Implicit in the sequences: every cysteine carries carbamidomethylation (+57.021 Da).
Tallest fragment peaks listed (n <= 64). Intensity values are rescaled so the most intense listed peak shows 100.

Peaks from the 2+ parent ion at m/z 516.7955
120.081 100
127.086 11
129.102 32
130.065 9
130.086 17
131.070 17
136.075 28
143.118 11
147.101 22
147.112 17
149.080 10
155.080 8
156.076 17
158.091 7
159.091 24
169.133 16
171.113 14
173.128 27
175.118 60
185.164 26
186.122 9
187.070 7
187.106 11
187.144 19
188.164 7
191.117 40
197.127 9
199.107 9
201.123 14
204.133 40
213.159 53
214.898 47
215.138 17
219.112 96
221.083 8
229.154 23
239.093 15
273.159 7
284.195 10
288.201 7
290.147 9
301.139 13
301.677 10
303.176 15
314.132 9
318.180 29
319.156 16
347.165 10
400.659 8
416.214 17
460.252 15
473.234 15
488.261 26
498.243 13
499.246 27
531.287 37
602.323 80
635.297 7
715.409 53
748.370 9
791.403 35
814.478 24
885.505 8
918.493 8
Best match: FAVIAAIGDR 0.99
PTMs: none; Formula: C47H77N13O13; Termini: one end was not made by the enzyme; Order taken from the database: none
Ions assigned:
120.081 100 immonium F
127.086 11 ?
129.102 32 ?
130.065 9 ?
130.086 17 ?
131.070 17 ?
136.075 28 ?
143.118 11 int(AV-CO)
147.101 22 ?
147.112 17 ?
149.080 10 ?
155.080 8 ?
156.076 17 ?
158.091 7 y1-NH3
159.091 24 ?
169.133 16 ?
171.113 14 int(AV)
173.128 27 ?
175.118 60 y1
185.164 26 int(VI-CO)
186.122 9 ?
187.070 7 ?
187.106 11 ?
187.144 19 ?
188.164 7 ?
191.117 40 a2
197.127 9 ?
199.107 9 ?
201.123 14 ?
204.133 40 ?
213.159 53 int(VI)
214.898 47 ?
215.138 17 ?
219.112 96 b2
221.083 8 ?
229.154 23 ?
239.093 15 ?
273.159 7 ?
284.195 10 int(AVI)
288.201 7 ?
290.147 9 y2
301.139 13 ?
301.677 10 ?
303.176 15 ?
314.132 9 ?
318.180 29 b3
319.156 16 ?
347.165 10 y3
400.659 8 ?
416.214 17 ?
460.252 15 y4
473.234 15 ?
488.261 26 ?
498.243 13 ?
499.246 27 ?
531.287 37 y5
602.323 80 y6
635.297 7 ?
715.409 53 y7
748.370 9 ?
791.403 35 ?
814.478 24 y8
885.505 8 y9
918.493 8 ?

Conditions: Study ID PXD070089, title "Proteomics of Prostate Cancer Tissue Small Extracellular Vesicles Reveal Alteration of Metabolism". Taxon: Mus musculus. Experimental condition: material: prostate tissue small extracellular vesicles; extract: ultracentrifugation with iodixanol density cushion. Proteins were digested with trypsin. MS/MS on Q Exactive HF, fragmentation by HCD.